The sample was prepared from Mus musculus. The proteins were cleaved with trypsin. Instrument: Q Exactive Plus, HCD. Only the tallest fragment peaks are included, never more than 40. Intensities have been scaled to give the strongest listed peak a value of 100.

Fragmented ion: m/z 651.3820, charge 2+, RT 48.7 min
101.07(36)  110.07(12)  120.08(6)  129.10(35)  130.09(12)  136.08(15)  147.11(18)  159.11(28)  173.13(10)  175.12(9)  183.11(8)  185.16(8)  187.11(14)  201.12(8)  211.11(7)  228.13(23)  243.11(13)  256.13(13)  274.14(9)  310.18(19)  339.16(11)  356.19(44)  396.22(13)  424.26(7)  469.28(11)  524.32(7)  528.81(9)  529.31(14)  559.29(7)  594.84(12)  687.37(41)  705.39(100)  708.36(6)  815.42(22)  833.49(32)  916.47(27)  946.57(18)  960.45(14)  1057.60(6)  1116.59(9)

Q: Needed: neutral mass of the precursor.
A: Computed: 1300.749 Da. Method: (m/z − 1.00728) × 2.

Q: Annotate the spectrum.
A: 147.11 (y1), 310.18 (y2), 705.39 (y6), 833.49 (y7), 946.57 (y8), 594.84 (y10(2+)), 228.13 (b2), 356.19 (b3), 469.28 (b4), 129.10 (y1-H2O), 130.09 (y1-NH3), 1057.60 (y9-NH3), 529.31 (y9-NH3(2+)), 211.11 (b2-NH3), 339.16 (b3-NH3), 424.26 (b8-NH3(2+)), 243.11 (internal NQ), 396.22 (internal PGLQ), 559.29 (internal PGLQY), 101.07 (imm Q), 136.08 (imm Y)

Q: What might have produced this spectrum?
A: {"LNQLKPGLQYK": 0.99}

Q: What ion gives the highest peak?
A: m/z 705.39 = y6; the last 6 residues (PGLQYK), charge 1+.